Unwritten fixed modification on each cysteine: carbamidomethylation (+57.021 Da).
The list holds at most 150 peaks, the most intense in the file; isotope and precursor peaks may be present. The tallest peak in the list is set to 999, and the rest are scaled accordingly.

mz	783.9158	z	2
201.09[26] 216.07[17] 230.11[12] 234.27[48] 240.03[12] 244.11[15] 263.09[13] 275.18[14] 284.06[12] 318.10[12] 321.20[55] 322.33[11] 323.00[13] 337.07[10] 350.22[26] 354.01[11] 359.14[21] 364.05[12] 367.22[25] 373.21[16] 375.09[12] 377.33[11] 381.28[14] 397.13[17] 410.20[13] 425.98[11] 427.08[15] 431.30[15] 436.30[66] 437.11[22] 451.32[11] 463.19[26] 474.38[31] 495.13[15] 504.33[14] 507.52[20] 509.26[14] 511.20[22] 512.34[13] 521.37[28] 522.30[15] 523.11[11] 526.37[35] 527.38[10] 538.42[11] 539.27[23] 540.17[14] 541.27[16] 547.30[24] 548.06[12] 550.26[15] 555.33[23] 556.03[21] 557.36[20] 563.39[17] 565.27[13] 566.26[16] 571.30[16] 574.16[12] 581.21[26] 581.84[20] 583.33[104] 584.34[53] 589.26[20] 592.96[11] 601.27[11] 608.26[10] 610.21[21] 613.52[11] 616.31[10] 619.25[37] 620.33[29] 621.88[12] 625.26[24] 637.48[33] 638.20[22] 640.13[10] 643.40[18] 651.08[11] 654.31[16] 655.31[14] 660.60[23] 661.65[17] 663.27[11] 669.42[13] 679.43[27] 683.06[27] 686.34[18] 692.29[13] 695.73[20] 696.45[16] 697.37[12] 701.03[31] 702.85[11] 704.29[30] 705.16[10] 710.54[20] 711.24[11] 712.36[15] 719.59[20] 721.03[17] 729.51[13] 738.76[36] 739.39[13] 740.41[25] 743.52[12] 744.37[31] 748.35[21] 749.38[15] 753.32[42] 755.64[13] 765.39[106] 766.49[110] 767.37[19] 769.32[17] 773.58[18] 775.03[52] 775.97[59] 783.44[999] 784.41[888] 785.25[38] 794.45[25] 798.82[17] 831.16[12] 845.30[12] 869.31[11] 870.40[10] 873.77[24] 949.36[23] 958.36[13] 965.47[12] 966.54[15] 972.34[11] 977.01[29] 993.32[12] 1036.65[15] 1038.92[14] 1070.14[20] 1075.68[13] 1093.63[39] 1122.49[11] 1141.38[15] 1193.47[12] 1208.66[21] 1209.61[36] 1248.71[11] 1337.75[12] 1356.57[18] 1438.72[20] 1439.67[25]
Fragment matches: y5 (539.27), y7 +VR (794.45), y9 +IE (1036.65), y10 +G (1093.63), y12 +EN(deam) (1337.75), y13 +T (1438.72), b2 +KT (230.11), b3 +E (359.14), b4 +N(deam) (474.38), b11-NH3 (1209.61), a6 (616.31), p-H2O 2+ (775.03)
Suggested sequence: KTEN(deam)GIEVRPTHGK, confident
Modifications: deamidation on N4; Error: +0.6 ppm; Bonds covered: 7 of 13; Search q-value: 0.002; Precursor neutral mass: 1565.817 Da; Stretches of unproven order: I6-E7, V8-R9, P10-K14

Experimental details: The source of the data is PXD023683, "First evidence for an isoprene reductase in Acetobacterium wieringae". The sample: organism: enrichment culture (Acetobacterium wieringae and Comamonas sp.); material: cells; medium: H2/bicarbonate minimal medium; treatment: isoprene; time: 10 days. enzyme=trypsin. The mass spectrometer used was Orbitrap Fusion Lumos, with HCD as the fragmentation method. Fragment m/z values are accurate only to about 0.5.